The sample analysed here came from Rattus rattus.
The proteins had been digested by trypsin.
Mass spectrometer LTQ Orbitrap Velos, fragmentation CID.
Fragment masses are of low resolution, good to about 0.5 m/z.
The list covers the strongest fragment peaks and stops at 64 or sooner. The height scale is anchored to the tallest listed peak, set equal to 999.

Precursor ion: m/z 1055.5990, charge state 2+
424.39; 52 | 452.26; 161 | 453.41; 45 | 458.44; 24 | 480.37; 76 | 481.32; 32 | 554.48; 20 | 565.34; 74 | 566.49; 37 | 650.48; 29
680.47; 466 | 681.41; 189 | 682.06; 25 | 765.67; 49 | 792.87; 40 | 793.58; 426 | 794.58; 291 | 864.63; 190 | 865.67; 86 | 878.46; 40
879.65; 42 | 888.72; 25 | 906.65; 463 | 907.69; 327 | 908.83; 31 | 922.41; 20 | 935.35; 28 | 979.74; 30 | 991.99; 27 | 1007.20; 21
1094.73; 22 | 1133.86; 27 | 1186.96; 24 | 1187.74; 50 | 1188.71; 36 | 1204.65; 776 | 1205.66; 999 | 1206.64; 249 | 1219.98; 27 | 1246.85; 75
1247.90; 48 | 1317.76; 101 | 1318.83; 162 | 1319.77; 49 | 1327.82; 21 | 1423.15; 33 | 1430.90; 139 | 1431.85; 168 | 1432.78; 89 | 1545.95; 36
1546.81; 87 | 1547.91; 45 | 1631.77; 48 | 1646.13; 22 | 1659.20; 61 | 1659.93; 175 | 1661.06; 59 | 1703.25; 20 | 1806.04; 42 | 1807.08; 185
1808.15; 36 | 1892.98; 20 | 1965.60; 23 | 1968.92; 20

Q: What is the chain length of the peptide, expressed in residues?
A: 16 residues long.

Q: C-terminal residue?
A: Arginine, symbol R.

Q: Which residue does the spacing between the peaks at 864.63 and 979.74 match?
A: The interval measures 115.11 and matches aspartate (D), residue mass 115.03.

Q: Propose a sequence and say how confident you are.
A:
1) [+304.2054]-FLDLIPQDTLAVASFR [99%]

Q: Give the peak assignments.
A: 480.37: y4; 650.48: y6 +AV; 864.63: y8 +TL; 979.74: y9 +D; 554.48: y10 2+ +Q; 1204.65: y11 +P; 1317.76: y12 +I; 1430.90: y13 +L; 1545.95: y14 +D; 452.26: b1 +[+304.2054]-F; 565.34: b2 +L; 680.47: b3 +D; 793.58: b4 +L; 906.65: b5 +I; 1246.85: b8 +PQD; 1187.74: y11-NH3; 888.72: b5-H2O; 424.39: a1; 765.67: a4; 453.41: b1 13C; 481.32: y4 13C; 566.49: b2 13C; 681.41: b3 13C; 865.67: y8 13C; 907.69: b5 13C; 1188.71: y11-NH3 13C; 1247.90: b8 13C